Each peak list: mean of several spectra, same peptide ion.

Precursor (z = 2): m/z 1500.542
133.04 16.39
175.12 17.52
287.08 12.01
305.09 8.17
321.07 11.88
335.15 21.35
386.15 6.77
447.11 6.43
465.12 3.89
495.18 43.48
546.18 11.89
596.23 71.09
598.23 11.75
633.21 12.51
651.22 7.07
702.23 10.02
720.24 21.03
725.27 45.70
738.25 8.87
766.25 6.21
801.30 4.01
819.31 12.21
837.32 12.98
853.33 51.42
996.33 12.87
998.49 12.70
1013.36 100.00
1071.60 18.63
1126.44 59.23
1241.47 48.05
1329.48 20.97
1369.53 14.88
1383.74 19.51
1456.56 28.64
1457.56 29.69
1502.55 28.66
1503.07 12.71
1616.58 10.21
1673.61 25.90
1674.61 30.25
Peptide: VSSC[Carbamidomethyl]C[Carbamidomethyl]GSVC[Carbamidomethyl]SDQGC[Carbamidomethyl]SQDLC[Carbamidomethyl]QETC[Carbamidomethyl]C[Carbamidomethyl]R (prob. 99%)
Modifications: carbamidomethylation on C4, carbamidomethylation on C5, carbamidomethylation on C9, carbamidomethylation on C14, carbamidomethylation on C19, carbamidomethylation on C23 and carbamidomethylation on C24; Formula: C108H178N38O48S7; Theoretical neutral mass: 2999.0701 Da; Intensity explained: 81%; Bond coverage: 16 of 24; Residues the ladder does not order: V1-G6, C9-Q12
Peaks accounted for: 175.12 -> y1, 335.15 -> y2, 495.18 -> y3, 596.23 -> y4, 725.27 -> y5, 853.33 -> y6, 1013.36 -> y7, 1126.44 -> y8, 1241.47 -> y9, 1369.53 -> y10, 1456.56 -> y11, 1616.58 -> y12, 1673.61 -> y13, 651.22 -> b6, 738.25 -> b7, 837.32 -> b8, 996.33 -> y7-NH3, 633.21 -> b6-H2O, 720.24 -> b7-H2O, 819.31 -> b8-H2O, 287.08 -> internal-C[Carbamidomethyl]GS-H2O, 305.09 -> internal-C[Carbamidomethyl]GS, 321.07 -> internal-C[Carbamidomethyl]C[Carbamidomethyl], 465.12 -> internal-SC[Carbamidomethyl]C[Carbamidomethyl]G, 133.04 -> imm(C(cam)), 1457.56 -> y11 13C, 1674.61 -> y13 13C

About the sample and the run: Sample species: Homo sapiens. Fragmentation type: HCD.